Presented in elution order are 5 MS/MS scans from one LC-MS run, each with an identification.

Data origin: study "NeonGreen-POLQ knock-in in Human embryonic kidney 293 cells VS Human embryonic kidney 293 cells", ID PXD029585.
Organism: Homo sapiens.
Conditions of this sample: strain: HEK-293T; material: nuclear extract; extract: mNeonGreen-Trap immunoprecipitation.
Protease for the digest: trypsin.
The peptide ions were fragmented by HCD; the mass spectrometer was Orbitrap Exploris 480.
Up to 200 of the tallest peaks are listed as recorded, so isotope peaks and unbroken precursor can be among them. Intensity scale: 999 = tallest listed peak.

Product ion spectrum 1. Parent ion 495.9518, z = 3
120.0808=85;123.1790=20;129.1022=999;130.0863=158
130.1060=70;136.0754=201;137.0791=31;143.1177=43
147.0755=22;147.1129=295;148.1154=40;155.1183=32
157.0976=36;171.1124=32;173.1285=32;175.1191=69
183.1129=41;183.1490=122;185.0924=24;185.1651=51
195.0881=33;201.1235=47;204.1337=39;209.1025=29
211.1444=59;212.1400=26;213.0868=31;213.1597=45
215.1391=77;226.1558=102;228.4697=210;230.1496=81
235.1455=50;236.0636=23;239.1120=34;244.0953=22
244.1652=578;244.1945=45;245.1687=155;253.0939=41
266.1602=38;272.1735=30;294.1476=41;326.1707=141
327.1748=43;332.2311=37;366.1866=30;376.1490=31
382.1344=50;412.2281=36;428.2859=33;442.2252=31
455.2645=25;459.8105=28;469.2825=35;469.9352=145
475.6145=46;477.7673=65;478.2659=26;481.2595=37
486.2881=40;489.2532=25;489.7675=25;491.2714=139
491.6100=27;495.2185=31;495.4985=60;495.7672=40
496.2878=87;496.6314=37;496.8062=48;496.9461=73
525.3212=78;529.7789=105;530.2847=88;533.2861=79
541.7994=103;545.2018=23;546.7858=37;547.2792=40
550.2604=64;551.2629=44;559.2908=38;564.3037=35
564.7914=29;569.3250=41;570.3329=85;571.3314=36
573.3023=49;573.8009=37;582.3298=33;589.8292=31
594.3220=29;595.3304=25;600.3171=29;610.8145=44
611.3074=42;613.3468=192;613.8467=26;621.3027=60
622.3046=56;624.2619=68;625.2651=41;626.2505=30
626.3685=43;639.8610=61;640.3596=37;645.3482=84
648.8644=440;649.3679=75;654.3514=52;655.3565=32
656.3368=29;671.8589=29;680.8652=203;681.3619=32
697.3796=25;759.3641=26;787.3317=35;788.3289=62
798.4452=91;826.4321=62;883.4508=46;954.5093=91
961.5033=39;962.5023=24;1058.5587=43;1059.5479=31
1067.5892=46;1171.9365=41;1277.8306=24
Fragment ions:
129.1022,y1-H2O
147.1129,y1
136.0754,imm(Y)
130.0863,y1-NH3
529.7789,y9 2+
798.4452,y7
530.2847,y9 2+ iso1
570.3329,y5
130.1060,y1-H2O iso1
211.1444,b2-NH3
235.1455,y4 2+
573.3023,y10 2+
1058.5587,y9
148.1154,y1 iso1
204.1337,y2
961.5033,y8
481.2595,y8 2+
573.8009,y10 2+ iso1
332.2311,y3
571.3314,y5 iso1
469.2825,y4
564.3037,y10-H2O 2+
428.2859,b4
137.0791,imm(Y) iso1
564.7914,y10-NH3 2+
962.5023,y8 iso1
Peptide call: KVLSPYDLTHKGK
Confidence: very strong

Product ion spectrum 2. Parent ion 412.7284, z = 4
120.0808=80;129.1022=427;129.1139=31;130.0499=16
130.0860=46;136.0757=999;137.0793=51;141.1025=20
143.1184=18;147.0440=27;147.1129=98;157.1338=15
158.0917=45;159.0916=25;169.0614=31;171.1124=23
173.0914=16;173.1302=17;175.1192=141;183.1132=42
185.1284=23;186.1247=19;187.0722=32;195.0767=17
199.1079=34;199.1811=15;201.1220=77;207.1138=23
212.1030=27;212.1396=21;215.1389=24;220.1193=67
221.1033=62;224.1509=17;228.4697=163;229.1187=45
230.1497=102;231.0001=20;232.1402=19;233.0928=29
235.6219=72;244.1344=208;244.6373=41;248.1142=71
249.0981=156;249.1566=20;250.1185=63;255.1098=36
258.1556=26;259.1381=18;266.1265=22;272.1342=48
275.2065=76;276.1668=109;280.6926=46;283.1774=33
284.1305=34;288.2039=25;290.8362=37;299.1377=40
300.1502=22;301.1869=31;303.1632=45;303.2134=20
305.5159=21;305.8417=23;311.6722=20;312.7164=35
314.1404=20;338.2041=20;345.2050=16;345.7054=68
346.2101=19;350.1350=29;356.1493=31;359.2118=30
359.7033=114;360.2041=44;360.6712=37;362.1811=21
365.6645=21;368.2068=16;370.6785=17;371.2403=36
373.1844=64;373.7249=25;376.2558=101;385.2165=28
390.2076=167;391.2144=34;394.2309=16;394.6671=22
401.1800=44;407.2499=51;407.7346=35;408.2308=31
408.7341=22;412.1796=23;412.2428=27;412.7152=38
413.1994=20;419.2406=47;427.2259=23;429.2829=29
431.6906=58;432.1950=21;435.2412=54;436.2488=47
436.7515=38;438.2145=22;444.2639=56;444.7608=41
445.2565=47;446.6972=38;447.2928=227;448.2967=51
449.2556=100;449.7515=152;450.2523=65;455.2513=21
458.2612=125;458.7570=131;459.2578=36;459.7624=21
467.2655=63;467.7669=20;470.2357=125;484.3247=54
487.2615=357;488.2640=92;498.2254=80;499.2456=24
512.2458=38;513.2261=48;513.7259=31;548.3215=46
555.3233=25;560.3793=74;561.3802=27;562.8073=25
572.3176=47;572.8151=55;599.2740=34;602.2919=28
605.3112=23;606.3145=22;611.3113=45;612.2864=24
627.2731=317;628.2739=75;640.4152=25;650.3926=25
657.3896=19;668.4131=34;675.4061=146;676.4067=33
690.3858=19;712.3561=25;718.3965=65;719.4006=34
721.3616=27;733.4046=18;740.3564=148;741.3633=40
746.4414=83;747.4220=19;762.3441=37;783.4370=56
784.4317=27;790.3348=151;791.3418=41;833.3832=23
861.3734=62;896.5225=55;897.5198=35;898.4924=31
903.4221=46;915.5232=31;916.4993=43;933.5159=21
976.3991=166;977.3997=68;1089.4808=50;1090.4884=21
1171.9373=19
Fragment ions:
487.2615,y4
244.1344,y4 2+
390.2076,y3
249.0981,b2-NH3
175.1192,y1
458.7570,b8-NH3 2+
458.2612,b8-H2O 2+
470.2357,y4-NH3
359.7033,b6-NH3 2+
276.1668,y2
488.2640,y4 iso1
235.6219,y4-NH3 2+
248.1142,b2-H2O
718.3965,b6-NH3
373.1844,y3-NH3
467.2655,b8 2+
572.8151,b10-NH3 2+
572.3176,b10-H2O 2+
303.1632,b5-NH3 2+
158.0917,y1-NH3
360.2041,b6-NH3 2+ iso1
916.4993,b8-NH3
244.6373,y4 2+ iso1
459.2578,b8-NH3 2+ iso1
407.7346,b7-H2O 2+
719.4006,b6-NH3 iso1
391.2144,y3 iso1
915.5232,b8-H2O
129.1139,imm(R)
408.2308,p-H2O 4+
359.2118,b6-H2O 2+
602.2919,y5
258.1556,y2-H2O
605.3112,b5-NH3
266.1265,b2
933.5159,b8
362.1811,b3-NH3
459.7624,b8-NH3 2+ iso2
311.6722,b5 2+
467.7669,b8 2+ iso1
259.1381,y2-NH3
Peptide call: QHLSRLPTIDPNTR
Confidence: strong

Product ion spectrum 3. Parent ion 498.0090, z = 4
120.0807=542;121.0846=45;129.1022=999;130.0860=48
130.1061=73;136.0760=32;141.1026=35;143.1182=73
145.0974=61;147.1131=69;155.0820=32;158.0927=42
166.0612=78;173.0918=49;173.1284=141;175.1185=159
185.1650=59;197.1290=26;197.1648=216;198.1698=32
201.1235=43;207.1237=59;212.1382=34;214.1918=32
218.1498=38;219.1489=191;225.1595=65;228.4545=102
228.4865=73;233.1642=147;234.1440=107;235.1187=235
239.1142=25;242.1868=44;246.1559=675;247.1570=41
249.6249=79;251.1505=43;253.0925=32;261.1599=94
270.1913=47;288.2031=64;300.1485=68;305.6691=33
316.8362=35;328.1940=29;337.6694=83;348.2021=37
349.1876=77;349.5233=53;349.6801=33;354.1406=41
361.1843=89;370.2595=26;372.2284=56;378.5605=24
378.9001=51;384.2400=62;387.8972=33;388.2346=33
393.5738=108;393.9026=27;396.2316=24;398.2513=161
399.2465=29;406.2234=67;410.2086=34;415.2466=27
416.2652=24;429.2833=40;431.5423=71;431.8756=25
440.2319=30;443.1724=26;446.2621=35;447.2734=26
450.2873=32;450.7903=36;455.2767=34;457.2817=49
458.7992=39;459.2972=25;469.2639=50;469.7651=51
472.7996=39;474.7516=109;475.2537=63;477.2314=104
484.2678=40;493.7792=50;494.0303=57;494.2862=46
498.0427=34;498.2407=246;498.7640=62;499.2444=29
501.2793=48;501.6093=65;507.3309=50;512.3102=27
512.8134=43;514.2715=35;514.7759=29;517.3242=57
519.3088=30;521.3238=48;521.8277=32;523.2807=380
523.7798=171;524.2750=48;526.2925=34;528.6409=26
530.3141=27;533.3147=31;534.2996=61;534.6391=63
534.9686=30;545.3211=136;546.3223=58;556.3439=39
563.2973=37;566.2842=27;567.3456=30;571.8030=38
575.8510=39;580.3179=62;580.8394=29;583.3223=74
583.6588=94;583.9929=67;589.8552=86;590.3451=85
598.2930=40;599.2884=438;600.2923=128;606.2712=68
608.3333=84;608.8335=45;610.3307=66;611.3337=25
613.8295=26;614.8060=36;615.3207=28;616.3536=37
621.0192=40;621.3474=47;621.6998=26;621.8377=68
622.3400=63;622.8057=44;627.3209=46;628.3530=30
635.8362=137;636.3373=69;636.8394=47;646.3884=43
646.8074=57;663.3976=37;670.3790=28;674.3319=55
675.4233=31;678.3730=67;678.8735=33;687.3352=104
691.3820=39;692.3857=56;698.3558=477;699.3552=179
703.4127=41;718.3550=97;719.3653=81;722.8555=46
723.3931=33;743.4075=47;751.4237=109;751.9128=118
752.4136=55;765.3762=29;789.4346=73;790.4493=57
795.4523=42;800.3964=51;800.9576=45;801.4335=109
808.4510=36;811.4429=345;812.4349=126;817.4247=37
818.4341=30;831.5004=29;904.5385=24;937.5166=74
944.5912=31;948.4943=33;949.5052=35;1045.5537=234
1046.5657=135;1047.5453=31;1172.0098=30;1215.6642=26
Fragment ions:
129.1022,y1-H2O
120.0807,imm(F)
523.2807,b9 2+
1045.5537,b9
523.7798,b9 2+ iso1
398.2513,b3
635.8362,b11 2+
545.3211,b4
1046.5657,b9 iso1
234.1440,y2
687.3352,y13 2+
477.2314,y5
349.1876,b9 3+
130.1061,y1-H2O iso1
636.3373,b11 2+ iso1
147.1131,y1
606.2712,y6
546.3223,b4 iso1
517.3242,a4
692.3857,b12 2+
349.5233,b9 3+ iso1
130.0860,y1-NH3
270.1913,b2
636.8394,b11 2+ iso2
722.8555,y14 2+
627.3209,b11-NH3 2+
121.0846,imm(F) iso1
571.8030,b10 2+
563.2973,b10-NH3 2+
616.3536,b5
514.2715,b9-H2O 2+
514.7759,b9-H2O 2+ iso1
370.2595,a3
Peptide call: RLQFAESRGPQLEGADSK
Confidence: very strong
Likely also present: KIFVGTKGIPHLVTHDAR [z=4] - y1 175.1185, b2 242.1868, y2 246.1559, y3 361.1843, y4 498.2407, y5 599.2884, b6 646.3884, y6 698.3558, y7 811.4429, b9 944.5912, y8 948.4943, y11 1215.6642

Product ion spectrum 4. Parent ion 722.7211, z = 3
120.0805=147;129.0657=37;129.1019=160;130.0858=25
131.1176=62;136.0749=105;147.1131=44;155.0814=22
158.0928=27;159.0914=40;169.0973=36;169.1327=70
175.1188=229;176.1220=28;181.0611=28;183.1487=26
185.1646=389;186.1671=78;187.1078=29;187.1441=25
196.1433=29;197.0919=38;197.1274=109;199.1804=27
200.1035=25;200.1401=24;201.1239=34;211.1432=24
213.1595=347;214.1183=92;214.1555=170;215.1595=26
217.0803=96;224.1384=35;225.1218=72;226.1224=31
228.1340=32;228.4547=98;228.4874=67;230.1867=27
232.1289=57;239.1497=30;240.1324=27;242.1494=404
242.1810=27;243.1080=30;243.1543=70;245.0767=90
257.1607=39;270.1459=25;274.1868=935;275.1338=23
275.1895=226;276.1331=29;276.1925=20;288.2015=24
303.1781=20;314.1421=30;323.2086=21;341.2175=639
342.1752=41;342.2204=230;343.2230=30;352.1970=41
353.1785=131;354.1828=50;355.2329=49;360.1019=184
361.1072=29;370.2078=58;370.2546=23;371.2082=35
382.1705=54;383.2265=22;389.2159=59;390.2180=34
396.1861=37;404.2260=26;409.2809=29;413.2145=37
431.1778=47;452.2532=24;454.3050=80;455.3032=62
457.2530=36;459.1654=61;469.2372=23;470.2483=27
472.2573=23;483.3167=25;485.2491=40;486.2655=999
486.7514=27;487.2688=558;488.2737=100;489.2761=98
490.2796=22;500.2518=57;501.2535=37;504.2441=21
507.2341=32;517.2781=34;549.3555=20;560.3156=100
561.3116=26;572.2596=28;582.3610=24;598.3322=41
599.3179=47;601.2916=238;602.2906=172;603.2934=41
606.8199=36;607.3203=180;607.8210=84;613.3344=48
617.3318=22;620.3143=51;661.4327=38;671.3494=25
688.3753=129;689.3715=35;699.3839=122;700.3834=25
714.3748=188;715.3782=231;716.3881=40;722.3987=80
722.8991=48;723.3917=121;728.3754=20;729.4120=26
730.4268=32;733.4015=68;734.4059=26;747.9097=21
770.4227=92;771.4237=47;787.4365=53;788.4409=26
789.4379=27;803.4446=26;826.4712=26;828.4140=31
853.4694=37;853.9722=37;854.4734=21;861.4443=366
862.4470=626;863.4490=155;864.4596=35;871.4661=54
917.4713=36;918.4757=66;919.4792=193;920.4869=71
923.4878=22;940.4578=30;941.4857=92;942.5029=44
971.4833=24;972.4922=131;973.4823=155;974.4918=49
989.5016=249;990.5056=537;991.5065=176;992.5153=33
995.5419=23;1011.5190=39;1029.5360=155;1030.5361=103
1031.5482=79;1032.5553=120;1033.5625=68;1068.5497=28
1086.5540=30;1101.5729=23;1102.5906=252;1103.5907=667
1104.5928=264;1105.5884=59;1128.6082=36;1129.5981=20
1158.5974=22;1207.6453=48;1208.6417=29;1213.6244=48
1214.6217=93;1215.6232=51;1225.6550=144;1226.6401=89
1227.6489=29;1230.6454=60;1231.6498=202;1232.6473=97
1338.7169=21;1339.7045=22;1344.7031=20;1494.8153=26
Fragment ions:
175.1188,y1
360.1019,b3
1029.5360,y9
120.0805,imm(F)
1225.6550,y11
699.3839,y5
136.0749,imm(Y)
1030.5361,y9 iso1
560.3156,b10-H2O 2+
217.0803,a2
770.4227,y6
941.4857,b8
245.0767,b2
1031.5482,y9 iso2
459.1654,b4
871.4661,y7
1207.6453,y11-H2O
613.3344,y11 2+
431.1778,a4
771.4237,y6 iso1
598.3322,y4
485.2491,y3
1011.5190,y9-H2O
853.4694,y7-H2O
1128.6082,y10
828.4140,b7
1208.6417,y11-H2O iso1
361.1072,b3 iso1
572.2596,b5
176.1220,y1 iso1
789.4379,y14-NH3 2+
158.0928,y1-NH3
486.7514,y8 2+
700.3834,y5 iso1
923.4878,b8-H2O
854.4734,y7-H2O iso1
1338.7169,y12
Peptide call: DEDVLQKLPVGTTATLYFR
Confidence: very strong

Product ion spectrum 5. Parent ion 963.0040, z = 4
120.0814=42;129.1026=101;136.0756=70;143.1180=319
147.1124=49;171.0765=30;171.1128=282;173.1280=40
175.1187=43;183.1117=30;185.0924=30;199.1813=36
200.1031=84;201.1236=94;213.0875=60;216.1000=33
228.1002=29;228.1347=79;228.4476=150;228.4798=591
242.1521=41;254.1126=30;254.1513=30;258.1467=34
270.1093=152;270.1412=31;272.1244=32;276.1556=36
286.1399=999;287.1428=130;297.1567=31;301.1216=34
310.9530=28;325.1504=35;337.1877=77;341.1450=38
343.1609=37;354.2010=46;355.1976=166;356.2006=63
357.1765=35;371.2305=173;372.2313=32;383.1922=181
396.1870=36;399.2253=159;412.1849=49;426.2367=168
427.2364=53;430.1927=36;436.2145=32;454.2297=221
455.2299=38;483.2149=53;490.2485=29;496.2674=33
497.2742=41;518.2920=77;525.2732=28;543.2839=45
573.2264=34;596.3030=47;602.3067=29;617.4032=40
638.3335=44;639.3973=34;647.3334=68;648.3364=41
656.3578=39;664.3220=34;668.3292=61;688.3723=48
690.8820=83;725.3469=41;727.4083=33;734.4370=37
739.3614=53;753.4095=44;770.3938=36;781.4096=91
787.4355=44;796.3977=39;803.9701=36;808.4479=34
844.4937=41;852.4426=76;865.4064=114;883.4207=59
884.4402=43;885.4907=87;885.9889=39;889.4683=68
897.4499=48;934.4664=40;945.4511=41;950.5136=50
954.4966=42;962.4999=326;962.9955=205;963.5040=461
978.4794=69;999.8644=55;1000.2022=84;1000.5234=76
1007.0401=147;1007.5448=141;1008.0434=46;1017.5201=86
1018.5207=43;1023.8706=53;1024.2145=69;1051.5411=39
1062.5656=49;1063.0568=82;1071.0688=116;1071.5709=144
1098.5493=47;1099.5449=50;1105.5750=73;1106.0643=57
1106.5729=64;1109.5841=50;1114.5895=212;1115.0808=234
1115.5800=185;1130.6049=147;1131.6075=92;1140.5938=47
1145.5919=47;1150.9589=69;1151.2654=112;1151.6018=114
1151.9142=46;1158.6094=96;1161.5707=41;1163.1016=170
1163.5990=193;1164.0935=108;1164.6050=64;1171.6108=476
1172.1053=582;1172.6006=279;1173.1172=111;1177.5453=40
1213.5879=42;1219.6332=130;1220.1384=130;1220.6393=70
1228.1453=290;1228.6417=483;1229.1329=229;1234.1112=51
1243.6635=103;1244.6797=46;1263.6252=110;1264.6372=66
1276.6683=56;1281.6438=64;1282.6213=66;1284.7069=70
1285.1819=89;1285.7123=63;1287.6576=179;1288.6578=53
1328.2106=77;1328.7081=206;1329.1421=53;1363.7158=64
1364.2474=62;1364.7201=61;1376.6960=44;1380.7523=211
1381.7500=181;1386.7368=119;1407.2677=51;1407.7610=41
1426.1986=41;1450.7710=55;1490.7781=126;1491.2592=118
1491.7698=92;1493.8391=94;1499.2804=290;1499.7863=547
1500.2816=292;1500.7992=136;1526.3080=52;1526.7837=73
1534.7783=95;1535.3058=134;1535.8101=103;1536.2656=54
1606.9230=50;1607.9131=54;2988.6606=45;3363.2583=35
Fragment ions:
286.1399,b3
1172.1053,y19 2+ iso1
1499.7863,y26 2+ iso1
1228.6417,y20 2+ iso1
1171.6108,y19 2+
143.1180,a2
1500.2816,y26 2+ iso2
1499.2804,y26 2+
1228.1453,y20 2+
171.1128,b2
1172.6006,y19 2+ iso2
1229.1329,y20 2+ iso2
454.2297,int PDGIA
1114.5895,y18 2+
1380.7523,y11
1328.7081,y22 2+ iso1
1163.5990,y19-NH3 2+ iso1
1381.7500,y11 iso1
383.1922,int LPDG
371.2305,a4
1163.1016,y19-NH3 2+
399.2253,b4
270.1093,int PDG
1130.6049,y9
1007.0401,y16 2+
1071.5709,y17 2+ iso1
1007.5448,y16 2+ iso1
1219.6332,y20-NH3 2+
287.1428,b3 iso1
1220.1384,y20-NH3 2+ iso1
1490.7781,y26-NH3 2+
1071.0688,y17 2+
1263.6252,b14-H2O
1164.0935,y19-NH3 2+ iso2
129.1026,y1-H2O
1534.7783,y27 2+
1493.8391,y12
201.1236,int SI
1131.6075,y9 iso1
781.4096,b8
885.4907,y14 2+
1017.5201,y8
1000.2022,y26 3+ iso1
690.8820,y11 2+
228.1347,int IN
1328.2106,y22 2+
518.2920,y4
852.4426,b9
1105.5750,y18-H2O 2+
1284.7069,y21 2+
136.0756,imm(Y)
1220.6393,y20-NH3 2+ iso2
647.3334,y5
889.4683,y7
1264.6372,b14-H2O iso1
1281.6438,b14
1363.7158,y23 2+
1164.6050,y19-NH3 2+ iso3
668.3292,b7
213.0875,int PD
999.8644,y26 3+
1450.7710,y25 2+
1536.2656,b29-H2O 2+
1607.9131,y13 iso1
1526.3080,y27-NH3 2+
1407.2677,y24 2+
1606.9230,y13
147.1124,y1
1062.5656,y17-NH3 2+
1008.0434,y16 2+ iso2
1376.6960,b15-H2O
1018.5207,y8 iso1
242.1521,int LQ
648.3364,y5 iso1
1407.7610,y24 2+ iso1
173.1280,int SI-CO
885.9889,y14 2+ iso1
455.2299,int PDGIA iso1
343.1609,int APSS
430.1927,int PSSAS
803.9701,y13 2+
276.1556,y2
357.1765,int LEN
258.1467,a3
216.1000,int SQ
272.1244,int PSS
372.2313,a4 iso1
297.1567,y7 3+
183.1117,int SI-H2O
254.1126,int PSS-H2O
185.0924,int PS
Peptide call: GIDLPDGIAPSSASIINSQNEYLIHLLQELENKEK
Confidence: very strong